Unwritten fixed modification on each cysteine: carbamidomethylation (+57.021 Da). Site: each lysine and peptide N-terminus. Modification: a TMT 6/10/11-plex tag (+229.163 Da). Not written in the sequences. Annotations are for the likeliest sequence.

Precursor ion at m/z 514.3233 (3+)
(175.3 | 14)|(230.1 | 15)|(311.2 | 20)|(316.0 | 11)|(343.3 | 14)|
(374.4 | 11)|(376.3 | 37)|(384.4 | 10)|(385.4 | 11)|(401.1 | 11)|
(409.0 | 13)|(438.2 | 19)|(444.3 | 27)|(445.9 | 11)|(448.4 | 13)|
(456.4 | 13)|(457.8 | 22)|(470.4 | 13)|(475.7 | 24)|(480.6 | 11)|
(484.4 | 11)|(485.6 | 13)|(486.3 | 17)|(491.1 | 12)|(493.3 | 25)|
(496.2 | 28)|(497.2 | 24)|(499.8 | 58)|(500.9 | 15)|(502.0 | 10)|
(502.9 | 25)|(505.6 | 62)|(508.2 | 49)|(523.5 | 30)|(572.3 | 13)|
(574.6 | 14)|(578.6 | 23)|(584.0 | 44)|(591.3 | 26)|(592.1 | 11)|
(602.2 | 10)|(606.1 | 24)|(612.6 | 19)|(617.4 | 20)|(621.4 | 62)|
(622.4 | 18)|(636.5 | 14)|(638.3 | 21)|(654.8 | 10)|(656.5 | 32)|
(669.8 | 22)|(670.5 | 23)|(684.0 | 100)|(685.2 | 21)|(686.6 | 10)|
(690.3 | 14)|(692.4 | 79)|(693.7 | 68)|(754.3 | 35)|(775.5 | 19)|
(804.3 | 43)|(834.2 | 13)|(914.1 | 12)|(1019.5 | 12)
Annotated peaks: y1 +R (175.3); y3 +PL (385.4); y5 +PR (638.3); y9(2+) (475.7); y11(2+) +IF (606.1); b2 +TI (444.3); b3 +F (591.3); b4 +V (690.3); b6 +GG (804.3); b11(2+) (684.0)
Sequences that fit:
1) TIFVGGVPRPLR (firm)
Mods: only the fixed ones | Monoisotopic mass: 1539.9452 Da | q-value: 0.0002 | Stretches of unproven order: P8-R9, P10-L11

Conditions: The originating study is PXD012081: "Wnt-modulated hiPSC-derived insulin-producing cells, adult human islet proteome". The sample was prepared from Homo sapiens. Sample details: run type: fraction series; material: hiPSC-derived pancreatic endocrine cells and adult pancreatic islets (mixed in TMT pool); extract: basic pH reversed-phase peptide fraction. The digest was prepared with trypsin. The instrument in this experiment was Orbitrap Fusion; ions were fragmented by CID. Fragment m/z values are accurate only to about 0.5.